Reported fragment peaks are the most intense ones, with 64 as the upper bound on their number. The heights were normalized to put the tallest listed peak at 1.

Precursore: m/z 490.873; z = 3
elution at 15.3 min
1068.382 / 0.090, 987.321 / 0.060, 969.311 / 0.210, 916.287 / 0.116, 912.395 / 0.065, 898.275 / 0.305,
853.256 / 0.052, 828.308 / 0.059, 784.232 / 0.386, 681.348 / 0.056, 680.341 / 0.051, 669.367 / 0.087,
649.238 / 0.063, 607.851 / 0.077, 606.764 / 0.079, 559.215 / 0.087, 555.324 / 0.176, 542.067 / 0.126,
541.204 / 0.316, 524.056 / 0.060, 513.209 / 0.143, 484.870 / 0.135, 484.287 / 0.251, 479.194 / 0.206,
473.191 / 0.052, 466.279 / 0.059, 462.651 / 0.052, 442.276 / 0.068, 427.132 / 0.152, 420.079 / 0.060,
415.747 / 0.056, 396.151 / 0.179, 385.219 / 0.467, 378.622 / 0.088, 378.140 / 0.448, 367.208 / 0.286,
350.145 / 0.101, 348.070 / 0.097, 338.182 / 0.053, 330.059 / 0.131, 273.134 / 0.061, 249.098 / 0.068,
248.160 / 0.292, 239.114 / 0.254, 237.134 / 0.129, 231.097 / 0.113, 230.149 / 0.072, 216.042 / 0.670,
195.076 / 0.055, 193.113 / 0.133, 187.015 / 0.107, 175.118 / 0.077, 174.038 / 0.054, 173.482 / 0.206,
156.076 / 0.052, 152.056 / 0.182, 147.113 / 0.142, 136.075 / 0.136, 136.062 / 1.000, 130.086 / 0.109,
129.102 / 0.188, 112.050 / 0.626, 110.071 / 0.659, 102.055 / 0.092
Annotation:
  102.06 a1
  110.07 imm H
  129.10 y1-H2O
  130.09 y1-NH3
  136.08 imm Y
  147.11 y1
  193.11 y3^2
  216.04 imm Y(ph)
  230.15 y2-H2O
  231.10 a2
  237.13 int VH
  239.11 int HT
  248.16 y2
  338.18 int VHT
  367.21 y3-H2O
  378.14 b3-H2O
  385.22 y3
  396.15 b3
  466.28 y4-H2O
  484.29 y4
  484.87 precursor-H2O^3
  541.20 b4-H2O
  555.32 y5
  559.22 b4
  606.76 y9^2
  669.37 y6
  784.23 b5-H2O
  898.28 b6-H2O
  912.40 y7
  916.29 b6
  969.31 b7-H2O
  987.32 b7
  1068.38 b8-H2O
Candidates, best first:
- EEHYY[+79.9663]NAVHTK, 99%
Modifications: phosphorylation on Y5; Formula: C62H88N17O23P; Explained intensity: 62%; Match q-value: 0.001; Protein: NAD-dependent epimerase/dehydratase family protein (K1I37_09425, T0C5U6); Species: Alicyclobacillus acidoterrestris; Neutral mass: 1469.597 Da; Stretches of unproven order: none

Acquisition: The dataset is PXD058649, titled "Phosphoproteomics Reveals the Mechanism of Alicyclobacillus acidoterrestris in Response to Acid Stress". The sample is from Alicyclobacillus acidoterrestris. The digest was prepared with trypsin. The instrument was Q Exactive HF, and the fragmentation method was HCD.